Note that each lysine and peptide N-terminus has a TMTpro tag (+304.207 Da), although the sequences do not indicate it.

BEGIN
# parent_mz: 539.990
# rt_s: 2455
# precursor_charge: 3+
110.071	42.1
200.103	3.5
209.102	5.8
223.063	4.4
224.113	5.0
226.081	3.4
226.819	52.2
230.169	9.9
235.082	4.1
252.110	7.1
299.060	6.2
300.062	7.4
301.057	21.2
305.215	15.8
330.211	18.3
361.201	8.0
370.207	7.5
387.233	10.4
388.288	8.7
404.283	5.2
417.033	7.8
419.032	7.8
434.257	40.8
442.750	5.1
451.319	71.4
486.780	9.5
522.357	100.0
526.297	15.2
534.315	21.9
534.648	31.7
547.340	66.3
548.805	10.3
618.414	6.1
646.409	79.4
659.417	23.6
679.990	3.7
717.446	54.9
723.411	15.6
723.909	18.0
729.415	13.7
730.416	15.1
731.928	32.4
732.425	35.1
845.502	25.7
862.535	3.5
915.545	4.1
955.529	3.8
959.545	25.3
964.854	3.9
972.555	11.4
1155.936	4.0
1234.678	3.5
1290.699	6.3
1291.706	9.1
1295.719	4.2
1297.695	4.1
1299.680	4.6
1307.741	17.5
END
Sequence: ELVAQNHAK
Estimated confidence: confident
PTMs: only the fixed ones
Formula: C59[13C]14H122N16[15N]4O20
Calculated mass: 1616.9495 Da
Share of listed intensity explained: 65%
Bonds covered: 8 of 8
Measured neutral mass: 1616.948 Da
Order not fixed by the main ion series: none
Assignments:
110.071	Imm-H
200.103	int(AQ)
209.102	int(HA)
224.113	int(NH-CO)
252.110	int(NH)
305.215	cleaved tag
330.211	y3 2+
387.233	y4 2+
434.257	b1
442.750	y5-NH3 2+
451.319	y1
486.780	y6 2+
522.357	y2
534.315	p-NH3 3+
534.648	p-NH3 3+ isotope
547.340	b2
548.805	b7 2+
618.414	a3
646.409	b3
659.417	y3
717.446	b4
845.502	b5
955.529	y6-NH3
959.545	b6
972.555	y6

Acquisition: Cleaved with trypsin. MS/MS acquired on Orbitrap Fusion Lumos.